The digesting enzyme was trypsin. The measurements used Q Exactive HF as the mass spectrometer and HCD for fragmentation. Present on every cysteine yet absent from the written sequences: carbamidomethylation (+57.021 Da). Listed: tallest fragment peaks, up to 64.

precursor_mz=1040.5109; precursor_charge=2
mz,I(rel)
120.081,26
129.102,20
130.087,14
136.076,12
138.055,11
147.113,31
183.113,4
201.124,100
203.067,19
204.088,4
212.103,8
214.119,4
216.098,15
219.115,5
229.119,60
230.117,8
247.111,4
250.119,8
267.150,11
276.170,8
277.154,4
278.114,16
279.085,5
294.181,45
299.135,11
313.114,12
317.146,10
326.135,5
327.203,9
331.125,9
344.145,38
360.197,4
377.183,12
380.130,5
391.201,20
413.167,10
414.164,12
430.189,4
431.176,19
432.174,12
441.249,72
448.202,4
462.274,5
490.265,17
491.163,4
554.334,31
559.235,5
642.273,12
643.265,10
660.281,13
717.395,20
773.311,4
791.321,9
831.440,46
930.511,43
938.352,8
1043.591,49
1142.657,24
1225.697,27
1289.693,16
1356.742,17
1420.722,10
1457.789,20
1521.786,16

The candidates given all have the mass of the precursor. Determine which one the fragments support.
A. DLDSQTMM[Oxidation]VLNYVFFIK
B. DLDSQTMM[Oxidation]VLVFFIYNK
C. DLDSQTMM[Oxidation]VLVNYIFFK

C (DLDSQTMM[Oxidation]VLVNYIFFK). Matched b and y fragment ions: 15 for A, 15 for B and 19 for C.

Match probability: 0.99
Annotated peaks: [(120.081, "immonium F"), (129.102, "y1-18"), (130.087, "y1-17"), (136.076, "immonium Y"), (147.113, "y1"), (201.124, "a2"), (203.067, "internal DS"), (214.119, "internal VN"), (216.098, "internal SQ"), (219.115, "internal M[Oxidation]V-28"), (229.119, "b2"), (247.111, "internal M[Oxidation]V"), (250.119, "internal NY-28"), (276.170, "y2-18"), (277.154, "y2-17"), (278.114, "internal NY"), (279.085, "internal MM[Oxidation]"), (294.181, "y2"), (299.135, "internal SQT-18"), (313.114, "internal DSQ-18"), (317.146, "internal SQT"), (326.135, "b3-18"), (327.203, "internal LVN"), (331.125, "internal DSQ"), (344.145, "b3"), (360.197, "internal M[Oxidation]VL"), (377.183, "internal VNY"), (380.130, "internal TMM[Oxidation]"), (413.167, "b4-18"), (431.176, "b4"), (432.174, "internal DSQT"), (441.249, "y3"), (490.265, "internal LVNY"), (554.334, "y4"), (559.235, "b5"), (642.273, "b6-18"), (643.265, "b6-17"), (660.281, "b6"), (717.395, "y5"), (773.311, "b7-18"), (791.321, "b7"), (831.440, "y6"), (930.511, "y7"), (938.352, "b8"), (1043.591, "y8"), (1142.657, "y9"), (1225.697, "y10-64"), (1289.693, "y10"), (1356.742, "y11-64"), (1420.722, "y11"), (1457.789, "y12-64"), (1521.786, "y12")]